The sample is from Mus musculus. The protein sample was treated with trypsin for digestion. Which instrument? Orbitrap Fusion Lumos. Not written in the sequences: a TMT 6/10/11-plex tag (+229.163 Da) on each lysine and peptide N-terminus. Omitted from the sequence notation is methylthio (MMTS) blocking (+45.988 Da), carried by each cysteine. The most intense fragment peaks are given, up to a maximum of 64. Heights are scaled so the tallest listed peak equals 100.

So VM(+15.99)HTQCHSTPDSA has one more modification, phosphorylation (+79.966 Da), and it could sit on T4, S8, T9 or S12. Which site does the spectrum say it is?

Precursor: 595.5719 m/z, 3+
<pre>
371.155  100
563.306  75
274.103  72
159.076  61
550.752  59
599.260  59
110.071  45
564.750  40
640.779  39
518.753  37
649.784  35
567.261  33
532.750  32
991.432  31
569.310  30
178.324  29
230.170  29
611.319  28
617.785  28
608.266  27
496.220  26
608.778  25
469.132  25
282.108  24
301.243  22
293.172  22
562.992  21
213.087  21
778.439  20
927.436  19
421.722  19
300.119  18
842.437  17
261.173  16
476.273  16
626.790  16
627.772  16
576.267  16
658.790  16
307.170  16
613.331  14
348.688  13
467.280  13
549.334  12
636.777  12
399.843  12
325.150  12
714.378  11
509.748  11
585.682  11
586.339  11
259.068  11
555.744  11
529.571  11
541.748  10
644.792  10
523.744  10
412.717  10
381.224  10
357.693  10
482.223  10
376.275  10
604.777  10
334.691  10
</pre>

site: S12 | peptide: VM(+15.99)HTQCHSTPDS(+79.97)A. S12 fits y4 at 469.132 and b9 2+ at 658.790; the alternative, T9, fails to. y4 at 469.132, b8 2+ at 608.266 and b9 2+ at 658.790 can be explained by S12 but not by S8. Localization to S12 is in line with b7 2+ at 564.750, b8 2+ at 608.266 and b6 at 991.432; localization to T4 is not.

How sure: almost certain
Interpreted peaks:
469.132	y4
476.273	b2 +VM(+15.99)
613.331	b3 +H
307.170	b3 2+
714.378	b4 +T
357.693	b4 2+
842.437	b5 +Q
421.722	b5 2+
991.432	b6 +C
496.220	b6 2+
564.750	b7 2+ +H
608.266	b8 2+ +S
658.790	b9 2+ +T
159.076	y2-H3PO4
274.103	y3-H3PO4
371.155	y4-H3PO4
549.334	b3-CH4SO
348.688	b4-H2O 2+
778.439	b5-CH4SO
412.717	b5-H2O 2+
927.436	b6-CH4SO
555.744	b7-H2O 2+
599.260	b8-H2O 2+
649.784	b9-H2O 2+
301.243	a1
213.087	int. PD
110.071	imm H
230.170	tag ion